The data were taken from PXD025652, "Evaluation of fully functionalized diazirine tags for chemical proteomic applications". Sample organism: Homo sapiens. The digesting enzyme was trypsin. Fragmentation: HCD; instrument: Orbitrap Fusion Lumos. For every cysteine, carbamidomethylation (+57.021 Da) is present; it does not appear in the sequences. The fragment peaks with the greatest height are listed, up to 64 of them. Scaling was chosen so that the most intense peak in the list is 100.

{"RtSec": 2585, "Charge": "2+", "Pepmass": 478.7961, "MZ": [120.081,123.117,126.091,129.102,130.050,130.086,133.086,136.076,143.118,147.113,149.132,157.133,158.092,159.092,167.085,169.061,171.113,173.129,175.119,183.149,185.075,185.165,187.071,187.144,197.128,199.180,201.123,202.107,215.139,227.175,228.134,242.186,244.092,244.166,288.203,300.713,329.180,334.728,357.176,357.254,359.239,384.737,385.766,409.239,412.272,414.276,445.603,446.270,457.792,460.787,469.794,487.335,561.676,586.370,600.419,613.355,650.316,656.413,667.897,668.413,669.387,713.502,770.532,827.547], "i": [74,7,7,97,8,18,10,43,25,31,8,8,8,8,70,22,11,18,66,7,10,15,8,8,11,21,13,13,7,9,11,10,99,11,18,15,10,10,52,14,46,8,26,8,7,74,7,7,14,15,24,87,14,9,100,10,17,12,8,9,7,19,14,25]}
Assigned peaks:
175.119: y1 +R
288.203: y2 +L
359.239: y3 +A
487.335: y4 +K
600.419: y5 +L
300.713: y5²⁺
713.502: y6 +L
357.254: y6²⁺
385.766: y7²⁺ +G
827.547: y8 +G
414.276: y8²⁺
130.050: b1 +[Acetyl]-S
187.071: b2 +G
244.092: b3 +G
357.176: b4 +L
669.387: b7 +LKA
158.092: y1-NH3
169.061: b2-H2O
329.180: a4
469.794: prec-H2O²⁺
143.118: int GL-CO
171.113: int GL
199.180: int LL-CO
227.175: int LL
228.134: int GGL
242.186: int LK
Sequence: [Acetyl]-SGGLLKALR
Estimated probability: 99%
Modifications: acetylation on the N-terminus; Elemental formula: C42H77N13O12; Monoisotopic mass: 955.5815 Da; Mass error: -4.0 ppm; Intensity explained: 55%; Backbone bonds with an ion: 8 of 8; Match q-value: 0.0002; Protein: Nuclear cap-binding protein subunit 2 (NCBP2, P52298); Taxon: Homo sapiens; Order taken from the database: none